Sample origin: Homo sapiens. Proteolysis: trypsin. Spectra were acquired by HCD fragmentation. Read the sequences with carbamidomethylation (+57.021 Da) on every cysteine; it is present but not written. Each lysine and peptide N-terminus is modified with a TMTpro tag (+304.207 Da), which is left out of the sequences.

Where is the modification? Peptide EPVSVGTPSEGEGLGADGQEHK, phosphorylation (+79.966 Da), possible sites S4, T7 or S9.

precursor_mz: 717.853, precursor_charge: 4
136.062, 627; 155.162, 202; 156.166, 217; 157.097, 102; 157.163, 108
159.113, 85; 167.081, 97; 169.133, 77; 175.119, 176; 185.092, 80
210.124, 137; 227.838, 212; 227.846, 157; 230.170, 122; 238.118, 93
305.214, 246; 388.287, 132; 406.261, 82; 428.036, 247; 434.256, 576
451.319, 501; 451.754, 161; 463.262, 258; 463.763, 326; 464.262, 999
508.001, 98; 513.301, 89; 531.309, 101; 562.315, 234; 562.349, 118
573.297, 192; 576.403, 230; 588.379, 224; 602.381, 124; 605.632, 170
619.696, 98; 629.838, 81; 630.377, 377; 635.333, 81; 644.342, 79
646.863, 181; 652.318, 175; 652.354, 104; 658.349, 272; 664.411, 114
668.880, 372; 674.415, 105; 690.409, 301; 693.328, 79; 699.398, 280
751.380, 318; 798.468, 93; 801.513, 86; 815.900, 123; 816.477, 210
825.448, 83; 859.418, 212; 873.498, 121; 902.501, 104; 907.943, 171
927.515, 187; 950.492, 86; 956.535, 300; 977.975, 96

Position of the modification: T7. Written out: EPVSVGT(+79.97)PSEGEGLGADGQEHK. Agreement with y15^3+ at 605.632, y14^2+ at 859.418 and y15^2+ at 907.943 is found for T7 but not for S9. Localization to T7 is in line with b5 at 816.477 and b6 at 873.498; localization to S4 is not.

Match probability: 90%
Annotated peaks:
305.21: intact tag
406.26: a1
434.26: b1
451.32: y1
451.75: y5^2+
513.30: b2-18
531.31: b2
573.30: y8^2+
588.38: y2
602.38: a3
605.63: y15^3+
629.84: y9^2+
630.38: b3
658.35: y10^2+
699.40: b4-18
751.38: y12^2+
798.47: b5-18
815.90: y13^2+
816.48: b5
859.42: y14^2+
873.50: b6
902.50: y5
907.94: y15^2+
956.54: b7-98
977.98: y17-98^2+